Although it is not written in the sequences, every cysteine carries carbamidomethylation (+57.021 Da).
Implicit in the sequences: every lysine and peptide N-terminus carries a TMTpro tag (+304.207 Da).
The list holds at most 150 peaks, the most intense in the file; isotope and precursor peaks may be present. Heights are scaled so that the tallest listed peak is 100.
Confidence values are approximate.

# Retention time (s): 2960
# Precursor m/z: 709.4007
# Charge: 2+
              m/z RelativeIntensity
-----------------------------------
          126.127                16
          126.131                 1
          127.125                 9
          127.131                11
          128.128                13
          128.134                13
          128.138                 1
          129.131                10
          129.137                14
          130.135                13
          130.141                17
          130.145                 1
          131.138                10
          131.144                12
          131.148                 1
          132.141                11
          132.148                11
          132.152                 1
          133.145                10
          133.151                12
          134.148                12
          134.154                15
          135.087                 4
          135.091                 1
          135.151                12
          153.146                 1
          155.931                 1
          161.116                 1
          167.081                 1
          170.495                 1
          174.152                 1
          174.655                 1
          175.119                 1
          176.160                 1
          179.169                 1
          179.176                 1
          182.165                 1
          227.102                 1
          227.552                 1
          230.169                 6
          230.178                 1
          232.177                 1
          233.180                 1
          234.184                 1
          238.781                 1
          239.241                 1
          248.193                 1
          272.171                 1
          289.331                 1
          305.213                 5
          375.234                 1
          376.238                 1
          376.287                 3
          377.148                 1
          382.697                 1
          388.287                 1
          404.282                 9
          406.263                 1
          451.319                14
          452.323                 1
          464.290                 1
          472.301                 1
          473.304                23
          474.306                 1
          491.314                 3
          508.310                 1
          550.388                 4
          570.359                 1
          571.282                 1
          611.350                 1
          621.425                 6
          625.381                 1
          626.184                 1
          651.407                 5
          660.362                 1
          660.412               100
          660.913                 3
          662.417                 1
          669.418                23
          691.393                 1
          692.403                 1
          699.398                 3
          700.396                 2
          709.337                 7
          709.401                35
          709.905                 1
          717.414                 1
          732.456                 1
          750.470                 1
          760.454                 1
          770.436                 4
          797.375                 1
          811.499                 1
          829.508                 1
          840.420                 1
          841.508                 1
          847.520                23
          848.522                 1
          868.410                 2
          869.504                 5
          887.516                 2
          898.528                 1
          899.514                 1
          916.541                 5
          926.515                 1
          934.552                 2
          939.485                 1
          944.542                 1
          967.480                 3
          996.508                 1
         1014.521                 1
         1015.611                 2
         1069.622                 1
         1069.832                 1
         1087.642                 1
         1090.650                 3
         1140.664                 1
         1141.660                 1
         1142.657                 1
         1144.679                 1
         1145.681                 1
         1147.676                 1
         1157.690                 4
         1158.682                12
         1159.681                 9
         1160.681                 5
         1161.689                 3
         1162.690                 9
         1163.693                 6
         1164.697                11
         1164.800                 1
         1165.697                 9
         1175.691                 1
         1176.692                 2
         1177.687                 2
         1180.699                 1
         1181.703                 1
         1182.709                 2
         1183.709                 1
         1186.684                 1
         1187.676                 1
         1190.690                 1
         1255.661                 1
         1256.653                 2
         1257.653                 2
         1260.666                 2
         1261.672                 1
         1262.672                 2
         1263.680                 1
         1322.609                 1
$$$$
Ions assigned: 451.319: y1, 550.388: y2, 621.425: y3, 750.470: y4, 847.520: y5, 1014.521: y6, 404.282: b1, 571.282: b2, 797.375: b4, 868.410: b5, 967.480: b6, 732.456: y4-H2O, 829.508: y5-H2O, 916.541: y6-H3PO4, 996.508: y6-H2O, 473.304: b2-H3PO4, 570.359: b3-H3PO4, 699.398: b4-H3PO4, 770.436: b5-H3PO4, 869.504: b6-H3PO4, 376.287: a1, 840.420: a5, 939.485: a6, 660.412: prec-H3PO4(2+), 709.401: prec(2+), 227.102: internal PE, 305.213: tag ion, 126.127: reporter ion, 126.131: reporter ion, 127.125: reporter ion, 127.131: reporter ion, 128.128: reporter ion, 128.134: reporter ion, 128.138: reporter ion, 129.131: reporter ion, 129.137: reporter ion, 130.135: reporter ion, 130.141: reporter ion, 130.145: reporter ion, 131.138: reporter ion, 131.144: reporter ion, 131.148: reporter ion, 132.141: reporter ion, 132.148: reporter ion, 132.152: reporter ion, 133.145: reporter ion, 133.151: reporter ion, 134.148: reporter ion, 134.154: reporter ion, 135.151: reporter ion, 452.323: y1+i, 474.306: b2-H3PO4+i, 660.913: prec-H3PO4(2+)+i, 700.396: b4-H3PO4+i, 709.905: prec(2+)+i, 848.522: y5+i
Likeliest peptide: VS(+79.97)PEAVK, probability 99%
Mods: phosphorylation on S2
Molecular formula: C48[13C]14H107N10[15N]4O20P
Monoisotopic mass: 1416.7875 Da
Bonds covered: 6 of 6
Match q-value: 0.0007
Protein: Protein phosphatase 1A (PPM1A, P35813)
Residues: 297-303
Organism: Homo sapiens

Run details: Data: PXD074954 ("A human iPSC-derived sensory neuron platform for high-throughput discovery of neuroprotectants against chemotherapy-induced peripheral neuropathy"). Sample: Homo sapiens. The sample: run type: fraction series; extract: Fe-NTA phosphopeptide enrichment; fraction: 6. Protein cleavage by trypsin. The fragmentation method was HCD, and the measurements were made on Orbitrap Ascend.